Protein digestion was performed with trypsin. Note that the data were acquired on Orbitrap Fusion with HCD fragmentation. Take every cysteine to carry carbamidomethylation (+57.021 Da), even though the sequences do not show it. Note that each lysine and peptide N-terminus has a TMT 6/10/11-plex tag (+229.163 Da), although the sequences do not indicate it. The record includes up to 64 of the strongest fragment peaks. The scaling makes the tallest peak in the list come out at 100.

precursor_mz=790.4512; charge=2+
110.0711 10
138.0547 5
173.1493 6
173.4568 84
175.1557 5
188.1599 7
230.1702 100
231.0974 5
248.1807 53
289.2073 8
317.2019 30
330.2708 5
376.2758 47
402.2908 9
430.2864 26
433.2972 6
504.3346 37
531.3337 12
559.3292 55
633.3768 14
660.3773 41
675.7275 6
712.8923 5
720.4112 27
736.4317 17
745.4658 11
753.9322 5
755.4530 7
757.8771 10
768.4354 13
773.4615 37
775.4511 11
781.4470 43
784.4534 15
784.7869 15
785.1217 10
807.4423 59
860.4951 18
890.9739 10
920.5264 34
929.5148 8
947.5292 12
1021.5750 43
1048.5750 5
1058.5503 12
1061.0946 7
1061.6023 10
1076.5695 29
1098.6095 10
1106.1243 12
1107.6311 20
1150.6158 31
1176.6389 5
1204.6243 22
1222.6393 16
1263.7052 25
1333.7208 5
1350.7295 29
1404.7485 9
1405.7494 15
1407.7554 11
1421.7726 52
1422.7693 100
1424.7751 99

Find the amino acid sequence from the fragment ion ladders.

The precursor sits at m/z 790.4512 with charge 2+, so the neutral mass is 1578.888 Da.

y series, reading in from the C-terminus, initial value water plus a proton (19.018):
y1 376.2758: +357.2580 = K(+229.16)
y2 504.3346: +128.0588 = Q
y3 633.3768: +129.0422 = E
y4 720.4112: +87.0344 = S
y5 807.4423: +87.0311 = S
y6 920.5264: +113.0841 = L/I
y7 1021.5750: +101.0486 = T
y8 1150.6158: +129.0408 = E
y9 1263.7052: +113.0894 = L/I
From the final y ion to the full peptide (MH+): 316.19 = S with the terminal +229.16

b series, read from the N-terminus, starting from a proton (1.007):
b1 317.2019: +316.1946 = S with the terminal +229.16
b2 430.2864: +113.0845 = L/I
b3 559.3292: +129.0428 = E
b4 660.3773: +101.0481 = T
b5 773.4615: +113.0842 = L/I
b6 860.4951: +87.0336 = S
b7 947.5292: +87.0341 = S
b8 1076.5695: +129.0403 = E
b9 1204.6243: +128.0548 = Q
(MH+ - H2O) less the final b ion: 357.26 = K(+229.16)

For the matched peptide, SLETLSSEQK, the calculated mass is 1578.887 Da. Caveat: nothing in these steps tells L from I.

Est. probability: 99%
Ion assignments:
m/z 230.1702: intact tag
m/z 231.0974: int. ET
m/z 289.2073: a1
m/z 317.2019: b1
m/z 376.2758: y1
m/z 402.2908: a2
m/z 430.2864: b2
m/z 504.3346: y2
m/z 531.3337: a3
m/z 559.3292: b3
m/z 633.3768: y3
m/z 660.3773: b4
m/z 720.4112: y4
m/z 745.4658: a5
m/z 755.4530: b5-H2O
m/z 773.4615: b5
m/z 781.4470: p-H2O^2
m/z 807.4423: y5
m/z 860.4951: b6
m/z 920.5264: y6
m/z 929.5148: b7-H2O
m/z 947.5292: b7
m/z 1021.5750: y7
m/z 1048.5750: a8
m/z 1058.5503: b8-H2O
m/z 1076.5695: b8
m/z 1150.6158: y8
m/z 1176.6389: a9
m/z 1204.6243: b9
m/z 1263.7052: y9